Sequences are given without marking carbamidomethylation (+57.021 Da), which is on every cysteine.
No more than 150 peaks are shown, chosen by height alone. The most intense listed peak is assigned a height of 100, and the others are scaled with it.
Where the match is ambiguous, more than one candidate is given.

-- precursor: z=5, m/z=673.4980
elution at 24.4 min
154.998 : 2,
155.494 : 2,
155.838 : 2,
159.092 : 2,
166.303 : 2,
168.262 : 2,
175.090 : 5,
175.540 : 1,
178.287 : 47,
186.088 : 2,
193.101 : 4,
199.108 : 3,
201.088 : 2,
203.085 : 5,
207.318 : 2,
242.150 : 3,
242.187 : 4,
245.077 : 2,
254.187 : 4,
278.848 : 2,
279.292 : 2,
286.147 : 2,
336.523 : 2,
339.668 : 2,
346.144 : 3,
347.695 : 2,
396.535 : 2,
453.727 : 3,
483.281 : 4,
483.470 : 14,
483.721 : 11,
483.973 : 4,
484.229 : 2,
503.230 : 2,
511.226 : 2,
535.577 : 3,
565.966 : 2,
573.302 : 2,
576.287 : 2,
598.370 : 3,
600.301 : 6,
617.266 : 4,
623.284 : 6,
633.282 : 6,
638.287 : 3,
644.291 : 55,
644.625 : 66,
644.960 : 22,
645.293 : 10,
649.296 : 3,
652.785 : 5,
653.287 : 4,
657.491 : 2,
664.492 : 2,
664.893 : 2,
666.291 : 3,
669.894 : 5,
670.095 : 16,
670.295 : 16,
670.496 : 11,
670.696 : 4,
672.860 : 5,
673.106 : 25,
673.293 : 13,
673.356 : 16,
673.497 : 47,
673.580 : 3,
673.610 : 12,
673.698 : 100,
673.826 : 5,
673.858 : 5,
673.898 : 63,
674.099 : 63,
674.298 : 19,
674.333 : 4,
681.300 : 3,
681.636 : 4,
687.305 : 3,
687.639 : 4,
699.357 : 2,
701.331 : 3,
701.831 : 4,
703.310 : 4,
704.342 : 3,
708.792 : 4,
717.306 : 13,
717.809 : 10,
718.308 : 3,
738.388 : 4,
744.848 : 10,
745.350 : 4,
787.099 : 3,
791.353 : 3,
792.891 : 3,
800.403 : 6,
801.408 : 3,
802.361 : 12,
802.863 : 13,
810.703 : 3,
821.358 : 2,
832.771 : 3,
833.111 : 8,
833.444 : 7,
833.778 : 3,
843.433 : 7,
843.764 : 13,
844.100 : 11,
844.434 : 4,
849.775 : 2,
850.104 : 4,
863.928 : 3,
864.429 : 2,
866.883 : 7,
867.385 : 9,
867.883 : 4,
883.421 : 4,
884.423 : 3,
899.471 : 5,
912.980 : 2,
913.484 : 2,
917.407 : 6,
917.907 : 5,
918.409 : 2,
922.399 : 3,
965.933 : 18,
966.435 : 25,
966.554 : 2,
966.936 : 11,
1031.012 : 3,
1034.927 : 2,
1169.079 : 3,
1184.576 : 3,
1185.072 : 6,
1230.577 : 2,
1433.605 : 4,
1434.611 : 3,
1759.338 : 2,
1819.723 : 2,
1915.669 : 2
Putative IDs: no reliable match
Precursor neutral mass: 3362.454 Da

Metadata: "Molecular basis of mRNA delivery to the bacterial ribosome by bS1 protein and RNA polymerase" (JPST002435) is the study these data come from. Organism of origin: Escherichia coli. Recorded for this sample: fraction: peptide SEC fraction 7. The protease used was trypsin. MS2 spectra: HCD, acquired on Orbitrap Fusion Lumos.